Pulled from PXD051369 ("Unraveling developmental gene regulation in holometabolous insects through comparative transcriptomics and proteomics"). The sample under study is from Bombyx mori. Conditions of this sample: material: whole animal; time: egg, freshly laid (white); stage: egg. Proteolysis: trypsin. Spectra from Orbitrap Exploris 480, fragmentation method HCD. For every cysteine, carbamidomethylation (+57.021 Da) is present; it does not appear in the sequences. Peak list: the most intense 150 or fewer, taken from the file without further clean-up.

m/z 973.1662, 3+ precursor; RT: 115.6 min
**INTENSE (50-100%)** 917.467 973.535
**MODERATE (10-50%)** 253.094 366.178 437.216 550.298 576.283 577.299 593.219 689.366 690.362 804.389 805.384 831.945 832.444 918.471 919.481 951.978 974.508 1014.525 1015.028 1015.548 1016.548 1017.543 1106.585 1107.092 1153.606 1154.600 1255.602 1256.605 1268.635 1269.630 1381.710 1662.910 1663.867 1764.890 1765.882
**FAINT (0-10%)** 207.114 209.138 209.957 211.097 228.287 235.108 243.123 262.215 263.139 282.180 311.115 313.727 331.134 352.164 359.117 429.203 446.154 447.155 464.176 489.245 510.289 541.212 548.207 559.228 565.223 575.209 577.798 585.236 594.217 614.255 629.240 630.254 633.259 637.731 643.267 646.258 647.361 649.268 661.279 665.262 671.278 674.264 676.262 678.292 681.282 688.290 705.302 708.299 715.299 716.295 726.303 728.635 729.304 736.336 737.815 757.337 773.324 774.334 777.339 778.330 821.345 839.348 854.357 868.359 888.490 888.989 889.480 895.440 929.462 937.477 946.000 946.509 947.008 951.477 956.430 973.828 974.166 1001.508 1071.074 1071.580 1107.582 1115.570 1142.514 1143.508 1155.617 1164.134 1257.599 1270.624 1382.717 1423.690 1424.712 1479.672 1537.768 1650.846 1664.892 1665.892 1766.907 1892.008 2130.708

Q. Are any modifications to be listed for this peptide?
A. None.

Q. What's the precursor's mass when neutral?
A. Result 2916.477 Da; calc: (m/z − 1.00728) × 3.

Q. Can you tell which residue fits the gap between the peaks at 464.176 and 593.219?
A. Gap of 129.043 observed, consistent with residue mass 129.043 for glutamate (E).

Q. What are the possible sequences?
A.
1. FSNDEIALHDLPAIIDHVLDISGQER - 0.99

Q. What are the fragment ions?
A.
489.245,y4
576.283,y5 +S
689.366,y6 +I
804.389,y7 +D
917.467,y8 +L
1016.548,y9 +V
1153.606,y10 +H
577.299,y10^2
1268.635,y11 +D
1381.710,y12 +I
1662.910,y15 +PAI
831.945,y15^2
888.490,y16^2 +L
946.000,y17^2 +D
1014.525,y18^2 +H
1071.074,y19^2 +L
1106.585,y20^2 +A
235.108,b2 +FS
464.176,b4 +ND
593.219,b5 +E
777.339,b7 +IA
1142.514,b10 +LHD
1255.602,b11 +L
1423.690,b13 +PA
1764.890,b16 +IID
951.477,b17^2 +H
937.477,y17-17^2
331.134,b3-18
447.155,b4-17
575.209,b5-18
688.290,b6-18
207.114,a2
565.223,a5
253.094,int. HD
282.180,int. LPA
352.164,int. DHV
366.178,int. LHD
429.203,int. DEIA
437.216,int. ALHD
446.154,int. SNDE
577.798,y10^2 13C
594.217,b5 13C
832.444,y15^2 13C
888.989,y16^2 13C
918.471,y8 13C
919.481,y8 13C2
946.509,y17^2 13C
947.008,y17^2 13C2
951.978,b17^2 13C
1015.028,y18^2 13C
1017.543,y9 13C
1071.580,y19^2 13C
1107.092,y20^2 13C
1143.508,b10 13C
1154.600,y10 13C
1256.605,b11 13C
1257.599,b11 13C2
1269.630,y11 13C
1270.624,y11 13C2
1382.717,y12 13C
1765.882,b16 13C

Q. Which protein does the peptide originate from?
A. Egg-specific protein (693022, Q17219), residues 296 to 321.